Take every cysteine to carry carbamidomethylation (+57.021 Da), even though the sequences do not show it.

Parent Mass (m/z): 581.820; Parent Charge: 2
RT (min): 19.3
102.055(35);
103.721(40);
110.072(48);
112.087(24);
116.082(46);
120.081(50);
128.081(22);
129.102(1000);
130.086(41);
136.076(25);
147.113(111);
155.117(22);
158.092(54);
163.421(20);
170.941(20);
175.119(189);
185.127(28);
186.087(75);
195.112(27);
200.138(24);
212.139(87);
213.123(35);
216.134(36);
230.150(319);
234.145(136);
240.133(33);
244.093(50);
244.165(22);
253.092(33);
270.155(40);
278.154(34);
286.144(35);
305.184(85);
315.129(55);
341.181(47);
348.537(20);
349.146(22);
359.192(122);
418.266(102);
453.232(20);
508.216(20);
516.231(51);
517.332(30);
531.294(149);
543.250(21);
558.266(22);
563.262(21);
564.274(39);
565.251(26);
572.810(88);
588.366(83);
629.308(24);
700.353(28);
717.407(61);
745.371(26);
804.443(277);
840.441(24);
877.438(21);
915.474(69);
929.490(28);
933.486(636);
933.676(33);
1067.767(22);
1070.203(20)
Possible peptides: {"TKESEAVLASK": "near certain"}
Modified residues: none
Chemical formula: C49H87N13O19
Monoisotopic mass: 1161.6241 Da
Bond coverage: 10 of 10
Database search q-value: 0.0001
Observed mass: 1161.625 Da
Assignments: 147.11 (y1) | 234.15 (y2) | 305.18 (y3) | 418.27 (y4) | 517.33 (y5) | 588.37 (y6) | 717.41 (y7) | 804.44 (y8) | 933.49 (y9) | 531.29 (y10 2+) | 230.15 (b2) | 359.19 (b3) | 745.37 (b7) | 929.49 (b9) | 129.10 (y1-H2O) | 130.09 (y1-NH3) | 216.13 (y2-H2O) | 915.47 (y9-H2O) | 212.14 (b2-H2O) | 213.12 (b2-NH3) | 341.18 (b3-H2O) | 840.44 (b8-H2O) | 572.81 (precursor-H2O 2+) | 185.13 (internal-LA) | 102.06 (Imm-E)

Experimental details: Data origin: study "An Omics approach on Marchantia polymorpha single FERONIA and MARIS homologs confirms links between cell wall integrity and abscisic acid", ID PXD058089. The sample is from Marchantia polymorpha. Sample conditions: run type: fraction series; material: thallus with rhizoids; pooled conditions: Tak-1, Tak-2, Mpfer-1, Mpmri-1; extract: strong cation exchange fractionation; fraction: SCX fraction 7. Peptides were produced with trypsin as the protease. Instrument: Q Exactive Plus; fragmentation: HCD.